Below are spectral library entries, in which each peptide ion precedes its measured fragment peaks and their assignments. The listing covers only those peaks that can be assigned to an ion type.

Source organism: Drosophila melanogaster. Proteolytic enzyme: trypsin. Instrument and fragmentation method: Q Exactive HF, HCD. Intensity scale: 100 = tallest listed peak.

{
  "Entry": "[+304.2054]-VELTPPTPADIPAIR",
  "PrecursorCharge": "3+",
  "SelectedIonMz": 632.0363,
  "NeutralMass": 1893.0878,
  "peaks": [[102.0540, 20, "immonium E"], [175.1173, 91, "y1"], [284.1198, 50, "internal-PAD"], [296.1559, 26, "internal-TPP"], [404.2736, 80, "b1"], [439.2599, 18, "y4-17"], [456.2877, 70, "y4"], [533.3156, 100, "b2"], [569.3710, 96, "y5"], [646.3953, 43, "b3"], [684.3898, 25, "y6"], [729.4333, 46, "b4-18"], [747.4404, 29, "b4"], [755.4329, 21, "y7"], [852.4836, 58, "y8"]]
}
Confidence in the match: 0.99